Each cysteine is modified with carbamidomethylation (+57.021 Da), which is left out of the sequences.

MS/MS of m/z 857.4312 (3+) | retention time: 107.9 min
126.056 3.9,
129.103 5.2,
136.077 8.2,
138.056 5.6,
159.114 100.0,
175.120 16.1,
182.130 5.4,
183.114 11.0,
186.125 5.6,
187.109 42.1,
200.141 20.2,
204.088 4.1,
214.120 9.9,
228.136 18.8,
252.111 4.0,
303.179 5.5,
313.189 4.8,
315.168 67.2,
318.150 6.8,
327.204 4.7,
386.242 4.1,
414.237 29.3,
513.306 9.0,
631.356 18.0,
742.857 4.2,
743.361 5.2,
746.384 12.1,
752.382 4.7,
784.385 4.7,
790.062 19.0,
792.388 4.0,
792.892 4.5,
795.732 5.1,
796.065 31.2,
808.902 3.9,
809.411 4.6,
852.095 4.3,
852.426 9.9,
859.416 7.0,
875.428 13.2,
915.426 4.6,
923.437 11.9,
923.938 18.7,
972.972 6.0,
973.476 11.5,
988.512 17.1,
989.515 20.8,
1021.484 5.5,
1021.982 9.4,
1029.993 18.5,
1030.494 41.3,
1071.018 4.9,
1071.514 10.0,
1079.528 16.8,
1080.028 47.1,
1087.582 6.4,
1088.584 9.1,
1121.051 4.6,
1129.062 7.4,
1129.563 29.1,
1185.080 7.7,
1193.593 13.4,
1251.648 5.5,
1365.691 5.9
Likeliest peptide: SVQVVNVNDNHNYVLEDNTLQR
ID confidence: near certain
Calculated monoisotopic mass: 2569.2521 Da
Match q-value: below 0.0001
Protein: GB1/RHD3-type G domain-containing protein (101737960, A0A8R2ANI8)
Protein's organism: Bombyx mori
Neutral mass: 2569.272 Da
Residues the ladder does not order: S1-V2, N6-Y13, N18-L20
Annotation: 136.077 [immonium Y], 159.114 [a2], 175.120 [y1], 187.109 [b2], 303.179 [y2], 313.189 [VVN internal], 315.168 [b3], 327.204 [VQV internal], 386.242 [a4], 414.237 [b4], 513.306 [b5], 631.356 [y5], 742.857 [y12-NH3++], 743.361 [y12-NH3++ 13C], 746.384 [y6], 875.428 [y7], 988.512 [y8], 989.515 [y8 13C], 1087.582 [y9]

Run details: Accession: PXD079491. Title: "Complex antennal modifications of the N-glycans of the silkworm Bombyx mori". The sample material stems from Bombyx mori. Recorded for this sample: extract: HILIC glycopeptide enrichment, trypsin in-solution digest. enzyme=trypsin. Spectra were recorded on Q Exactive HF using HCD fragmentation.